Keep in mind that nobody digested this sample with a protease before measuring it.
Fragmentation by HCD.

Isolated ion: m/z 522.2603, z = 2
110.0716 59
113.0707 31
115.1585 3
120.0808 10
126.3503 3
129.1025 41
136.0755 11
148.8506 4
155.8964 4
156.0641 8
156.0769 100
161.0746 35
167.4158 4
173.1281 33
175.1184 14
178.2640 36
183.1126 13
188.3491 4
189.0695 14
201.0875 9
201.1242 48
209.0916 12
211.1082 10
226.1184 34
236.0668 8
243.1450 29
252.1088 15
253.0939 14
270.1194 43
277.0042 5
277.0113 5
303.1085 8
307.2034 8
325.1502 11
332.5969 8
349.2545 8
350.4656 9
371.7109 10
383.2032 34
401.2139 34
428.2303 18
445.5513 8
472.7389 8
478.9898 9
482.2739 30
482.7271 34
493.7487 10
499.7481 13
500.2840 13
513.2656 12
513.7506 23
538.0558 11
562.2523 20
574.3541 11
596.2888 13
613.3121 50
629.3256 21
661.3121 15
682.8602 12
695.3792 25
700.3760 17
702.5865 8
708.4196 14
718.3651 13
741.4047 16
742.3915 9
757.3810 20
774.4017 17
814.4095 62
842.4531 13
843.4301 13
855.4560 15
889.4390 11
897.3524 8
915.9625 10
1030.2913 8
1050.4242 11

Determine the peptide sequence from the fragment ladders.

Precursor (2+) at m/z 522.2603: neutral mass 1042.506 Da.

The y ions, taken from the C-terminus, build up from water plus a proton (19.018):
y1 156.0769: +137.0591 = H
y2 270.1194: +114.0425 = N
y3 383.2032: +113.0838 = L/I
y4 482.2739: +99.0707 = V
y5 613.3121: +131.0382 = M
y6 741.4047: +128.0926 = K
y7 855.4560: +114.0513 = N
From the last y ion to the intact peptide (MH+): 188.06 = perhaps G + M (order unknown)

Start at 1.007 (a proton) and follow the b series from the N-terminus:
b2 189.0695: +188.0622 = perhaps G + M, or S + T (order unknown)
b3 303.1085: +114.0390 = N
b5 562.2523: +259.1438 = perhaps K + M (order unknown)
b6 661.3121: +99.0598 = V
b7 774.4017: +113.0896 = L/I
Last b -> MH+ - H2O (whole peptide): 251.10 = perhaps H + N (order unknown)

From these steps alone: {188.0622}NKMVLNH. I and L are not distinguished.

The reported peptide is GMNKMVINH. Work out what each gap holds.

188.0622 = GM (calculated 188.062)
The whole peptide comes to 1042.505 Da, against 1042.506 measured.

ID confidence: very strong, 99%
Ions assigned: 156.0769 y1, 270.1194 y2, 383.2032 y3, 482.2739 y4, 613.3121 y5, 741.4047 y6, 855.4560 y7, 428.2303 y7(2+), 493.7487 y8(2+), 189.0695 b2, 303.1085 b3, 562.2523 b5, 661.3121 b6, 774.4017 b7, 252.1088 y2-18, 253.0939 y2-17, 596.2888 y5-17, 757.3810 b7-17, 161.0746 a2, 513.7506 precursor-17(2+), 110.0716 imm H